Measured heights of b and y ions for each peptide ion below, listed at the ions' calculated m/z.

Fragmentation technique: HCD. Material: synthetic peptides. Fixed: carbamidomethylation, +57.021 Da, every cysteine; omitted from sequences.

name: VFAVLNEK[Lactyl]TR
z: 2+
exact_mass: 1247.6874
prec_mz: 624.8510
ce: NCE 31
mz_values: [175.119,247.144,318.181,416.730,417.250,476.283,719.368,832.452,931.521,1002.558,1149.626]
intensity_values: [100.0,55.2,86.1,10.3,12.1,6.8,58.3,69.1,40.3,73.1,6.8]
ion: ["y1","b2","b3","y6++","b4","y3","y5","y6","y7","y8","y9"]

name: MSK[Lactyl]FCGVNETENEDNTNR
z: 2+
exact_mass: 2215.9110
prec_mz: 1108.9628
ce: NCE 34
mz_values: [175.119,289.162,566.264,996.428,1598.646]
intensity_values: [33.1,100.0,56.4,63.3,54.4]
ion: ["y1","y2","b4","b8","b13"]

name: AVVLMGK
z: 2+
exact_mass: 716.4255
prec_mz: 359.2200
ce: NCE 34
mz_values: [147.113,171.113,204.134,270.181,335.175,448.259,547.327,646.396]
intensity_values: [26.5,36.3,100.0,3.5,91.6,39.7,27.1,2.2]
ion: ["y1","b2","y2","b3","y3","y4","y5","y6"]

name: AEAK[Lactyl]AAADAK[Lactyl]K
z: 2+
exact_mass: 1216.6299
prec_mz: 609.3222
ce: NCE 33
mz_values: [147.113,201.087,272.124,347.229,418.266,472.240,473.764,533.293,604.330,675.367,746.404,946.520,1071.532]
intensity_values: [42.9,62.9,16.6,22.0,21.1,8.7,8.6,15.2,32.6,49.1,100.0,26.4,5.2]
ion: ["y1","b2","b3","y2","y3","b4","y8++","y4","y5","y6","y7","y8","b10"]

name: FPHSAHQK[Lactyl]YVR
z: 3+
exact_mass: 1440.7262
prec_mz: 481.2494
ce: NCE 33
mz_values: [175.119,245.128,274.187,437.251,451.746,487.264,503.249,530.780,599.310,637.367,647.836,765.425,902.484,973.521,1060.553]
intensity_values: [63.9,13.1,15.0,64.5,52.1,10.1,11.0,88.3,100.0,54.9,21.2,88.8,38.2,39.8,50.4]
ion: ["y1","b2","y2","y3","y6++","y7++","b8++","y8++","y9++","y4","y10++","y5","y6","y7","y8"]

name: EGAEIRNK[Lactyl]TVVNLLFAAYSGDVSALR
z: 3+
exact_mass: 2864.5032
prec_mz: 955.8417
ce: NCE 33
mz_values: [175.119,359.240,446.272,545.341,717.389,1304.708,1383.723,1496.807]
intensity_values: [100.0,10.5,20.2,67.4,41.6,18.2,92.6,19.0]
ion: ["y1","y3","y4","y5","y7","y23++","b12","b13"]

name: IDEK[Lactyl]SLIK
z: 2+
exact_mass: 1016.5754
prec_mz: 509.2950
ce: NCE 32
mz_values: [147.113,229.118,260.197,330.718,358.161,373.281,395.239,452.753,460.313,558.277,645.309,660.429,758.393,789.472,904.499]
intensity_values: [42.7,37.5,15.7,0.8,3.0,5.9,4.0,2.8,17.1,3.8,6.1,22.2,9.1,43.9,100.0]
ion: ["y1","b2","y2","y5++","b3","y3","y6++","y7++","y4","b4","b5","y5","b6","y6","y7"]

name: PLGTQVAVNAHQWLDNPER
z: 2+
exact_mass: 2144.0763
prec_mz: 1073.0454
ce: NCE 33
mz_values: [175.119,211.144,268.166,369.213,401.214,497.272,515.257,596.340,630.284,743.368,929.448,951.526,1057.506,1088.585,1194.565,1265.602,1379.645,1478.714,1549.751,1630.834,1648.819]
intensity_values: [42.8,13.9,24.5,25.4,35.0,35.6,100.0,42.0,28.1,21.9,44.8,17.3,30.2,18.4,56.1,23.4,94.4,36.2,80.0,16.5,32.1]
ion: ["y1","b2","b3","b4","y3","b5","y4","b6","y5","y6","y7","b10","y8","b11","y9","y10","y11","y12","y13","b15","y14"]

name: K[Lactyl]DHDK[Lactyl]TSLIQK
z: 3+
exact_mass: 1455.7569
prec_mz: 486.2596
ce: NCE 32
mz_values: [138.089,147.113,194.631,251.173,275.171,284.622,294.689,316.150,345.213,384.680,388.255,435.204,445.271,453.209,501.340,535.262,568.236,571.314,588.372,628.828,689.419,768.352,889.535,956.432,1004.562,1069.516,1182.600]
intensity_values: [1.5,100.0,0.5,4.9,47.1,5.5,2.2,35.1,2.9,32.8,57.7,35.8,47.2,22.8,45.8,3.8,36.5,11.3,74.5,17.3,28.7,28.7,4.2,14.1,3.2,5.7,3.1]
ion: ["y2++","y1","y3++","y4++","y2","b4++","y5++","b2","y6++","b5++","y3","b6++","y7++","b3","y4","b8++","b4","y9++","y5","y10++","y6","b5","y7","b7","y8","b8","b9"]

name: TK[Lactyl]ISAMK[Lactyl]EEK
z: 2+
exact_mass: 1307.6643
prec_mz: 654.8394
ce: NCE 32
mz_values: [147.113,276.155,302.171,404.199,405.198,415.255,452.744,502.287,504.258,573.324,604.316,605.314,704.365,736.355,807.392,894.424,904.481,1007.508,1033.523,1162.566,1207.624]
intensity_values: [21.8,13.8,100.0,1.1,8.3,19.6,0.6,1.9,2.0,0.1,2.4,11.6,1.0,13.1,16.6,76.7,1.1,96.5,0.2,0.3,0.9]
ion: ["y1","y2","b2","y6++","y3","b3","b7++","b4","y8++","b5","y9++","y4","b6","y5","y6","y7","b7","y8","b8","b9","y9"]

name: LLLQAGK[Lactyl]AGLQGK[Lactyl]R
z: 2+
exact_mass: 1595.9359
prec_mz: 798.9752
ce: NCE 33
mz_values: [175.119,227.175,375.235,432.257,560.315,730.421,801.458,1001.574,1058.595,1129.632,1257.691]
intensity_values: [52.6,90.8,11.4,23.7,48.2,51.2,58.3,23.3,81.6,100.0,30.8]
ion: ["y1","b2","y2","y3","y4","y6","y7","y8","y9","y10","y11"]

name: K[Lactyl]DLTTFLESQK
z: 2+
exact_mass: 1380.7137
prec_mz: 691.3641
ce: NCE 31
mz_values: [147.113,275.171,316.150,362.203,426.727,429.234,491.246,530.282,554.282,604.330,631.330,751.398,778.398,852.446,891.482,953.494,1020.525,1066.578,1181.605]
intensity_values: [57.9,3.8,100.0,38.7,0.5,39.9,29.1,11.1,0.4,28.6,3.4,24.5,6.9,37.9,3.9,50.9,1.9,44.4,16.1]
ion: ["y1","y2","b2","y3","y7++","b3","y4","b4","b9++","y5","b5","y6","b6","y7","b7","y8","b8","y9","y10"]

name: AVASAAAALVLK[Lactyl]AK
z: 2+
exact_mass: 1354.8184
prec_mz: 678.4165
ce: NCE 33
mz_values: [147.113,171.113,218.150,242.150,329.182,400.219,418.266,471.256,531.350,542.293,613.330,630.419,726.414,743.503,814.540,885.577,956.614,1027.651,1114.683,1185.720]
intensity_values: [26.7,100.0,18.4,36.8,15.7,13.6,59.5,9.7,58.8,13.2,8.2,54.3,8.8,61.2,81.5,84.5,91.7,50.1,44.8,54.6]
ion: ["y1","b2","y2","b3","b4","b5","y3","b6","y4","b7","b8","y5","b9","y6","y7","y8","y9","y10","y11","y12"]

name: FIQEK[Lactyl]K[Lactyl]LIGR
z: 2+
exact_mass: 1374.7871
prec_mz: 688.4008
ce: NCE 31
mz_values: [175.119,232.140,261.160,329.716,345.224,389.218,429.774,458.309,518.261,558.325,614.867,658.425,718.377,858.541,918.493,987.583,1031.577,1115.642,1144.661,1201.683,1228.726]
intensity_values: [22.2,100.0,32.2,0.6,41.8,14.6,7.0,42.7,6.8,9.9,3.4,45.0,4.3,46.0,4.5,66.6,3.1,93.4,1.2,0.4,2.1]
ion: ["y1","y2","b2","y5++","y3","b3","y6++","y4","b4","y8++","y9++","y5","b5","y6","b6","y7","b7","y8","b8","b9","y9"]